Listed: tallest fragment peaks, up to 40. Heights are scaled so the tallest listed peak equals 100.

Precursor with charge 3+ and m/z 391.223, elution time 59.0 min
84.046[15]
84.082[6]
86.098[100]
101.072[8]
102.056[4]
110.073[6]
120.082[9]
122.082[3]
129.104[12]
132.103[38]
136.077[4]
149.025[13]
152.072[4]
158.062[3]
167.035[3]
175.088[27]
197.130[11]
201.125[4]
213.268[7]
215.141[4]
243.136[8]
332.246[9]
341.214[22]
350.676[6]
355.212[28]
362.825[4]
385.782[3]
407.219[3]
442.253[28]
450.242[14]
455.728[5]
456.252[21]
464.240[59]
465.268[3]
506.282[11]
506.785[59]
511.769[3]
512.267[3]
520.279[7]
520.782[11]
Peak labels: 84.046 is imm. E-H2O, 86.098 is imm. L/I, 102.056 is imm. E, 132.103 is y1, 350.676 is b5²⁺, 407.219 is b6²⁺, 455.728 is b7-NH3²⁺, 464.240 is b7²⁺, 512.267 is b8-NH3²⁺, 520.782 is b8²⁺
Proposed sequence: REEERLNIL (0.98)
Modifications: none | Chemical formula: C49H86N16O17 | Theoretical neutral mass: 1170.6357 Da | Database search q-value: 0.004 | Protein's organism: Homo sapiens | Observed mass: 1170.647 Da

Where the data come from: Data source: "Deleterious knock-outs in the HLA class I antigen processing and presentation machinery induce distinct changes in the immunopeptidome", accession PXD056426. Taxonomy: Homo sapiens. Sample details: strain: HAP1; material: cultured cells; extract: HLA class I immunopeptides (W6/32 immunoprecipitation). The spectra come from peptides that were not subjected to protease digestion. Precursors were fragmented using HCD; instrument: Q Exactive HF.